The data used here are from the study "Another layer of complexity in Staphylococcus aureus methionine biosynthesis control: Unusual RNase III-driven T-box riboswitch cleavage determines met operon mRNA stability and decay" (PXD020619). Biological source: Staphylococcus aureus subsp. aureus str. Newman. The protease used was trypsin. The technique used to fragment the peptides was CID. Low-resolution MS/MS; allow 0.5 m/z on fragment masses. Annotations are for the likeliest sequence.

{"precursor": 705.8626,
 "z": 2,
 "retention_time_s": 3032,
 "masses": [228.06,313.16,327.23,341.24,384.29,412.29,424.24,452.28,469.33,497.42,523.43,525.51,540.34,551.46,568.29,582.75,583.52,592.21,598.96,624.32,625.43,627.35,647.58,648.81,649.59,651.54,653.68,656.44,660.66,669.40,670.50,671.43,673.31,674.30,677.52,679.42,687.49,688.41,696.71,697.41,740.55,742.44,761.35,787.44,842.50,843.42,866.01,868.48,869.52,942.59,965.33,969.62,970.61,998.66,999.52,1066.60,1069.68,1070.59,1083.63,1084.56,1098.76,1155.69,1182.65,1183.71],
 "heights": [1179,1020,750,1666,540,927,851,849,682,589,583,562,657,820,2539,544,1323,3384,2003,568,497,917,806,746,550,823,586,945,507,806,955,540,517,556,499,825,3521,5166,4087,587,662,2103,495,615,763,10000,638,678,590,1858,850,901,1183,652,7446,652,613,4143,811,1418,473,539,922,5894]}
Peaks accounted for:
627.35,y5
742.44,y6 +D
843.42,y7 +T
942.59,y8 +V
999.52,y9 +G
1070.59,y10 +A
1183.71,y11 +L
592.21,y11^2
656.44,y12^2 +Q
228.06,b2 +VQ
341.24,b3 +L
412.29,b4 +A
469.33,b5 +G
568.29,b6 +V
669.40,b7 +T
1155.69,b11
583.52,y11-H2O^2
647.58,y12-H2O^2
452.28,b5-NH3
313.16,a3
384.29,a4
998.66,a10
696.71,parent-H2O^2
Matches:
#1 VQLAGVTDQNEAR(+10.01) [confident, 99%]
Calculated mass: 1409.7138 Da | Share of listed intensity explained: 59% | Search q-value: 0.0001 | Taxon: Staphylococcus aureus